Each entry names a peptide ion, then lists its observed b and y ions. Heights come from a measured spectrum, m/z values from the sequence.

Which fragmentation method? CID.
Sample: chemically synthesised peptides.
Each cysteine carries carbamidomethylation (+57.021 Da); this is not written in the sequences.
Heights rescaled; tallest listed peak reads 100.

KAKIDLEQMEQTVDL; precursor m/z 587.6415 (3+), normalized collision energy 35
200.139	1	b(2)
221.163	1	b(4)++
247.129	13	y(2)
278.676	1	b(5)++
328.234	1	b(3)
335.218	1	b(6)++
346.197	1	y(3)
399.740	1	b(7)++
441.318	1	b(4)
447.245	1	y(4)
463.769	1	b(8)++
529.289	2	b(9)++
556.345	1	b(5)
593.810	1	b(10)++
657.840	6	b(11)++
669.429	1	b(6)
704.346	1	y(6)
708.364	8	b(12)++
757.898	100	b(13)++
798.472	1	b(7)
815.411	59	b(14)++
835.387	1	y(7)
926.531	1	b(8)
963.445	1	y(8)
1057.571	1	b(9)
1092.488	1	y(9)
1205.572	1	y(10)
1415.720	1	b(12)

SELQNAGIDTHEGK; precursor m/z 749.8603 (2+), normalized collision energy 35
217.082	5	b(2)
330.166	7	b(3)
333.177	5	y(3)
400.201	1	y(7)++
428.712	1	y(8)++
458.225	5	b(4)
464.230	1	y(9)++
470.236	11	y(4)
521.252	2	y(10)++
571.283	34	y(5)
572.267	12	b(5)
583.775	1	b(11)++
585.281	9	y(11)++
641.823	68	y(12)++
643.305	20	b(6)
648.297	2	b(12)++
676.807	1	b(13)++
686.310	53	y(6)
700.326	4	b(7)
706.344	2	y(13)++
799.394	14	y(7)
813.410	8	b(8)
856.416	100	y(8)
927.453	44	y(9)
928.437	19	b(9)
1029.485	4	b(10)
1041.496	65	y(10)
1166.544	11	b(11)
1169.555	9	y(11)
1282.639	4	y(12)
1295.586	20	b(12)
1352.608	3	b(13)

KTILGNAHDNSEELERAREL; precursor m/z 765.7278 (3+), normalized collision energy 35
230.150	1	b(2)
257.173	1	b(5)++
261.145	1	y(2)
314.195	1	b(6)++
322.696	4	y(5)++
343.234	2	b(3)
387.217	1	y(6)++
417.246	1	y(3)
418.243	1	b(8)++
443.759	4	y(7)++
456.318	3	b(4)
475.756	1	b(9)++
488.283	1	y(4)
508.280	5	y(8)++
513.340	1	b(5)
572.801	1	y(9)++
576.294	1	b(11)++
616.318	1	y(10)++
627.382	2	b(6)
640.815	1	b(12)++
644.384	2	y(5)
673.339	36	y(11)++
698.420	2	b(7)
705.336	2	b(13)++
730.852	7	y(12)++
773.426	1	y(6)
799.382	23	y(13)++
826.400	2	b(15)++
834.900	21	y(14)++
835.478	21	b(8)
886.510	2	y(7)
891.922	17	y(15)++
904.450	1	b(16)++
920.433	100	y(16)++
950.505	8	b(9)
976.975	67	y(17)++
1015.553	2	y(8)
1033.517	51	y(18)++
1064.548	1	b(10)
1084.041	41	y(19)++
1144.596	1	y(9)
1151.580	1	b(11)
1231.628	1	y(10)
1280.623	1	b(12)
1345.671	3	y(11)
1409.666	1	b(13)
1460.698	1	y(12)
1651.792	1	b(15)
1668.794	1	y(14)
1807.893	1	b(16)

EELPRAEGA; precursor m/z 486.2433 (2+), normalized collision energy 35
147.076	7	y(2)
252.132	1	y(5)++
259.092	6	b(2)
276.119	2	y(3)
300.659	21	y(6)++
313.169	2	b(5)++
347.156	4	y(4)
348.687	1	b(6)++
357.201	29	y(7)++
372.177	6	b(3)
413.209	2	b(7)++
421.722	67	y(8)++
441.719	9	b(8)++
469.229	8	b(4)
503.257	9	y(5)
600.310	100	y(6)
625.330	2	b(5)
696.367	1	b(6)
713.394	8	y(7)
825.410	2	b(7)
842.437	1	y(8)
882.432	1	b(8)